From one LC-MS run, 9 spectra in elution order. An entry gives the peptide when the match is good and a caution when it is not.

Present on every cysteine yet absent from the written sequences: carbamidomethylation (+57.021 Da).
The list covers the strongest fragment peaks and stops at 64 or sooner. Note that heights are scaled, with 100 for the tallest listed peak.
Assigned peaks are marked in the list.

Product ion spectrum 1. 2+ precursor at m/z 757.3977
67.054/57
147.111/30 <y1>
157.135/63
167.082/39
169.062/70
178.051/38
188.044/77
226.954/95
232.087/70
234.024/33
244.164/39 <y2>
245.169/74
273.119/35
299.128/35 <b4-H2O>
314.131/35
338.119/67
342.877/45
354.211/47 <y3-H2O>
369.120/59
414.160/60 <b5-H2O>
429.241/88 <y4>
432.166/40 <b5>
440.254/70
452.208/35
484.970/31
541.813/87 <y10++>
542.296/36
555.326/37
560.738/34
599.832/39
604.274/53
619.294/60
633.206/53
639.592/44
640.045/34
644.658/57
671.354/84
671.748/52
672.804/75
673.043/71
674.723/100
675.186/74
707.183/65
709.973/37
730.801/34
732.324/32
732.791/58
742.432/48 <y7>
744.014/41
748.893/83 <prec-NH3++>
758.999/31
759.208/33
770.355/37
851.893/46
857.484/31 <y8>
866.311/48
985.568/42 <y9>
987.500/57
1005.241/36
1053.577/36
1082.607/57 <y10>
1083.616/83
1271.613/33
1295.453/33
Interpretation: GTASDPKDTIVGQPK
Confidence in the match: near certain, 99%
Modifications: none | Precursor mass error: +1.6 ppm | Explained intensity: 21% | Species: Haloferax mediterranei | Specificity: one end was not made by the enzyme

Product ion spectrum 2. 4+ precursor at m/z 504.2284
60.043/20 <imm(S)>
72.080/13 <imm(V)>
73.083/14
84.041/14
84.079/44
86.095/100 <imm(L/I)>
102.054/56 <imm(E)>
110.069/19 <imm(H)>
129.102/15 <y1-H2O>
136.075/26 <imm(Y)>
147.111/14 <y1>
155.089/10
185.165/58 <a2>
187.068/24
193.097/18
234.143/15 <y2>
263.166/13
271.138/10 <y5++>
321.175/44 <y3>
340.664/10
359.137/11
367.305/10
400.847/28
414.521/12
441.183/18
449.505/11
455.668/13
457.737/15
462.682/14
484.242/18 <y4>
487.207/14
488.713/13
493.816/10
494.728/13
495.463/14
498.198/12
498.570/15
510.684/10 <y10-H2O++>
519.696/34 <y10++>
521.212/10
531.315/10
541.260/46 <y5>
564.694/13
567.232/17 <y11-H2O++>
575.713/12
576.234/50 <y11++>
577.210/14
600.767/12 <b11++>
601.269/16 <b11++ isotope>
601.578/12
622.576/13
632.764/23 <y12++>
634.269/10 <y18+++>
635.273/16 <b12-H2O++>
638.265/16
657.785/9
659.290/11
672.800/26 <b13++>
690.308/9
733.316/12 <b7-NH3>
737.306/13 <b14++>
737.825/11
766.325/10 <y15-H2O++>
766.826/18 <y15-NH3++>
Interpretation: LVHDNGNIIADSGEGYSSK plus a calcium ion in place of two protons (+37.947 Da), site not determined
Confidence in the match: very likely, 90%
Species: Haloferax mediterranei

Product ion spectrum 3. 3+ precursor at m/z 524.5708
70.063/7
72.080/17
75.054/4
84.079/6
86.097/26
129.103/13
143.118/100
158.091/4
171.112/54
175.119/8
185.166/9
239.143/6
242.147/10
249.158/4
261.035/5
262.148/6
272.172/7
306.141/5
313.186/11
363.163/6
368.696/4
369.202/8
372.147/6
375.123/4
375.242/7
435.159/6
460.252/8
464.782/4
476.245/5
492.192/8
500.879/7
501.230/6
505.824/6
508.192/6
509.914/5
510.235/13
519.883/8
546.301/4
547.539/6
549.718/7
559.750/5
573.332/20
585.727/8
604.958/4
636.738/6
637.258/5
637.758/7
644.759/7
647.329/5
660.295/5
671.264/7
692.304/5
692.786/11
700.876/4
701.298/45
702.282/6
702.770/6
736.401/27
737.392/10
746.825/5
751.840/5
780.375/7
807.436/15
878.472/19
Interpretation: unassigned

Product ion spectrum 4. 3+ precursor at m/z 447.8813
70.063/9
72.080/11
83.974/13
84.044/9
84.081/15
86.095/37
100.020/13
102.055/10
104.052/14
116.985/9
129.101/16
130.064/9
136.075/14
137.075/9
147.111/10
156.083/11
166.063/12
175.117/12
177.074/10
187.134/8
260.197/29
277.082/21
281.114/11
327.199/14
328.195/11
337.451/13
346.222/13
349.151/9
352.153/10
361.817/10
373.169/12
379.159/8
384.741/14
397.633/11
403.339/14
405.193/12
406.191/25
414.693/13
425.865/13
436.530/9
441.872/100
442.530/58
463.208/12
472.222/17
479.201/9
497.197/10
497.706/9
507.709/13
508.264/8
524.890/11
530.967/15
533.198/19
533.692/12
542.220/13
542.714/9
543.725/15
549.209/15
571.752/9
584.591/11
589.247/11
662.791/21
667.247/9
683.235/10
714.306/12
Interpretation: no peptide assigned

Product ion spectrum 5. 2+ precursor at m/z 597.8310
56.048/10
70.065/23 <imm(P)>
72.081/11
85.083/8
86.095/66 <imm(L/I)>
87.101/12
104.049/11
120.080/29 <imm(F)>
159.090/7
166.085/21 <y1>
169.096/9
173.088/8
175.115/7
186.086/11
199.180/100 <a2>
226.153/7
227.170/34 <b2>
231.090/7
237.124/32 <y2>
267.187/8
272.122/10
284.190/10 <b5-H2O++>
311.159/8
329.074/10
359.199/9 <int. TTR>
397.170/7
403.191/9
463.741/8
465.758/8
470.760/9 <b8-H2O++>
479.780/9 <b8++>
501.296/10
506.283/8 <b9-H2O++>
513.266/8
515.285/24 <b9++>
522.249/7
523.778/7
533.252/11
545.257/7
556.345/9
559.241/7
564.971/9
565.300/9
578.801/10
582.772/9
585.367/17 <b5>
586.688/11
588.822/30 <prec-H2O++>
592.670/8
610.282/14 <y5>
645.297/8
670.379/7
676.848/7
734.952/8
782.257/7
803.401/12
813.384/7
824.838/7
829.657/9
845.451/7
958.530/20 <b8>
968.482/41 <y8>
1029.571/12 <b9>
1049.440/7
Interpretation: LLTTRPFEAF
Confidence in the match: toss-up, 40%

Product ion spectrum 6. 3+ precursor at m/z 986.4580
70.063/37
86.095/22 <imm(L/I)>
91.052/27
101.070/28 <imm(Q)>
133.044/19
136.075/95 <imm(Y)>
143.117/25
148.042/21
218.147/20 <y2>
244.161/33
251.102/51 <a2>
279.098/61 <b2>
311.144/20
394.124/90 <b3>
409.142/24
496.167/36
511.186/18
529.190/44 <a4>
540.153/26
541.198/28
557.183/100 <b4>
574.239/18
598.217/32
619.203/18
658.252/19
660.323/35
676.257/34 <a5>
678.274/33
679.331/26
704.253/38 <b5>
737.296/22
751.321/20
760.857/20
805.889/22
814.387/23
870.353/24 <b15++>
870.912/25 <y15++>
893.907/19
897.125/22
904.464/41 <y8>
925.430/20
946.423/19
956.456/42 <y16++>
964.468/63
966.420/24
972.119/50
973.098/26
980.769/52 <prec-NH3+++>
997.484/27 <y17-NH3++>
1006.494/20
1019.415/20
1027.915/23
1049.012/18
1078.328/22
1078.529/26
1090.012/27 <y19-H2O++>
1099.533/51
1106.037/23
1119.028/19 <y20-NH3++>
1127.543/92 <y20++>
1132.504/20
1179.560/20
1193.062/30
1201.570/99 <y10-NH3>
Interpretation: YDDYFGGEVK[+43.0058]NDGVHWQIIEDTDAK
Confidence in the match: long shot, 35%

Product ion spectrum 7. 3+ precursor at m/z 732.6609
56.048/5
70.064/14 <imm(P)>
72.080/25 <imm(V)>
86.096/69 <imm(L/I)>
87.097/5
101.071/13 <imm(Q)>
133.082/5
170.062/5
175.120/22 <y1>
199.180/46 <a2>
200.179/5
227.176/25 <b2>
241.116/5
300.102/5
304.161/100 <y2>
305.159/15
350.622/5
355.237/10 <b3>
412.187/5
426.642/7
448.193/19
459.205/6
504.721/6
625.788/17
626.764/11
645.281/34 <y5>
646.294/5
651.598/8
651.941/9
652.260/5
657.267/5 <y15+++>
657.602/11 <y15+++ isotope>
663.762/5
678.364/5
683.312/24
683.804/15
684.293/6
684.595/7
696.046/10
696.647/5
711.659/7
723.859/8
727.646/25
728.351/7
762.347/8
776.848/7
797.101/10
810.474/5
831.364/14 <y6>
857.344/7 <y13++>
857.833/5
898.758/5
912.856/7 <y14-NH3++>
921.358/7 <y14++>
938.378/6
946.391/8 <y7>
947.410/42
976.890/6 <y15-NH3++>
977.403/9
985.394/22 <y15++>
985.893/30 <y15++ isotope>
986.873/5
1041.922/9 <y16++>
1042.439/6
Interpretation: IIQQCVDLLEDWPEDER + a calcium ion in place of two protons (+37.947 Da) (site open)
Confidence in the match: very likely, 90%
Species: Haloferax mediterranei

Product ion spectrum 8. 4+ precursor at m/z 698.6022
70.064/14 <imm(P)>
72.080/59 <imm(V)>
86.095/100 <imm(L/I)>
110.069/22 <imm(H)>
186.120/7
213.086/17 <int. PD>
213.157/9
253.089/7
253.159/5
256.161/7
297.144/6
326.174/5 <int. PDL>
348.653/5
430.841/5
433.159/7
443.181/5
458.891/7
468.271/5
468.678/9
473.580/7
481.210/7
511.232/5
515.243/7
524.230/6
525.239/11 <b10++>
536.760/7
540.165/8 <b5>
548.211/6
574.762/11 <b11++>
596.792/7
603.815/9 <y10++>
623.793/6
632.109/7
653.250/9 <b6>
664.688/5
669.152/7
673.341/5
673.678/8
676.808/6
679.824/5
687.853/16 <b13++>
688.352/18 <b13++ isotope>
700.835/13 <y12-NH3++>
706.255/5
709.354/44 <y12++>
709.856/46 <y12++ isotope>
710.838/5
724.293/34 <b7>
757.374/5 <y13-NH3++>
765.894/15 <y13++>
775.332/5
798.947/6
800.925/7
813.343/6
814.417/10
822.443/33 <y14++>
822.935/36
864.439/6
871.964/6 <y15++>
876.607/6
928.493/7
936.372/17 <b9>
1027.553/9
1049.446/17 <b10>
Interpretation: GDHDDIAPDLVIIPNHGFDLK[+43.0058]SGFR
Confidence in the match: long shot, 30%

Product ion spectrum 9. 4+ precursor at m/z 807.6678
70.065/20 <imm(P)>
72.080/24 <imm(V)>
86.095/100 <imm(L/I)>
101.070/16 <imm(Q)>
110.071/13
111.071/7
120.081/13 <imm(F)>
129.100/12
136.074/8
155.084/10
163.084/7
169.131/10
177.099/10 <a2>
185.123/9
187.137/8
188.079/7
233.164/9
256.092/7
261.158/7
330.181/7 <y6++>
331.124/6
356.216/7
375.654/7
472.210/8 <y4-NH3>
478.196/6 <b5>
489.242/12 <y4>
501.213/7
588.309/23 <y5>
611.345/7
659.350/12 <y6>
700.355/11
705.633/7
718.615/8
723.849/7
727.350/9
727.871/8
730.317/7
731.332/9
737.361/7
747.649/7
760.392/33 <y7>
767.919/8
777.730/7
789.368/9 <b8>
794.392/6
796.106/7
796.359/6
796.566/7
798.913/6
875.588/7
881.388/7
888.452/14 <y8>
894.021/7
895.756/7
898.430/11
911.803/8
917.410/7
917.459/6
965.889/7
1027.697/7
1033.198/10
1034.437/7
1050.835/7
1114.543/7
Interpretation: GFN[+0.9840]GTPTILVNGEQVKPTWDAIQTAVENAR
Confidence in the match: toss-up, 40%
Lower-ranked matches: GFNGTPTILVN[+0.9840]GEQVKPTWDAIQTAVENAR (long shot, 10%)

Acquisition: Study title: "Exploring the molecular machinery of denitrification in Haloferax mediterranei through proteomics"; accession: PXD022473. Origin (species): Haloferax mediterranei ATCC 33500. Sample conditions: strain: R-4 (ATCC 33500); material: membrane fraction (detergent micelles); genotype: wild type; treatment: anaerobic with 50 mM nitrate (denitrifying); time: 6 days anaerobic incubation; medium: 20% salt water with 0.5% yeast extract; extract: Triton X-100 solubilised membrane proteins; method: reversed-phase peptide LC, positive ESI QTOF, Auto MS/MS. The proteins underwent trypsin digestion. Fragmentation method: CID.